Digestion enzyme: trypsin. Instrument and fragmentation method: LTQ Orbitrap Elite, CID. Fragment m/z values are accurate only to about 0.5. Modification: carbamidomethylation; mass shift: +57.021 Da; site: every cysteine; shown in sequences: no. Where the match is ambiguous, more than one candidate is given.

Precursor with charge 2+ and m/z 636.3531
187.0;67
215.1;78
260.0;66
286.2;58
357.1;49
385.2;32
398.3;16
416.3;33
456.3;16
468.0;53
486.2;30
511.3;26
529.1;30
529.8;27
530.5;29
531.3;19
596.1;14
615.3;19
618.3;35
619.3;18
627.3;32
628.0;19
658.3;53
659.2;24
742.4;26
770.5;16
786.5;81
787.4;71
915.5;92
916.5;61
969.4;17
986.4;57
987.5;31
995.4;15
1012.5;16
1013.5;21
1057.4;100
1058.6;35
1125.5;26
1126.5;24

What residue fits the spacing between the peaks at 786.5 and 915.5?
For a gap of 129.0, the match is glutamate (E), with residue mass 129.0.

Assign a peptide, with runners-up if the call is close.
1) TLAAEQQNGVLK | 99%

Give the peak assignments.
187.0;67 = a2
215.1;78 = b2
260.0;66 = y2
286.2;58 = b3
357.1;49 = b4
385.2;32 = unknown
398.3;16 = y4-H2O
416.3;33 = y4
456.3;16 = unknown
468.0;53 = unknown
486.2;30 = b5
511.3;26 = unknown
529.1;30 = unknown
529.8;27 = unknown
530.5;29 = y5
531.3;19 = unknown
596.1;14 = b6-H2O
615.3;19 = unknown
618.3;35 = unknown
619.3;18 = unknown
627.3;32 = prec-H2O++
628.0;19 = unknown
658.3;53 = y6
659.2;24 = y6 iso1
742.4;26 = b7
770.5;16 = unknown
786.5;81 = y7
787.4;71 = unknown
915.5;92 = y8
916.5;61 = y8 iso1
969.4;17 = y9-NH3
986.4;57 = y9
987.5;31 = y9 iso1
995.4;15 = b10-NH3
1012.5;16 = b10
1013.5;21 = unknown
1057.4;100 = y10
1058.6;35 = y10 iso1
1125.5;26 = b11
1126.5;24 = unknown

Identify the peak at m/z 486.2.
The peak at m/z 486.2 is the ion b5, which here means the first 5 residues (TLAAE), charge 1+.

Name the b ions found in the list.
b2, b3, b4, b5, b7, b10 and b11.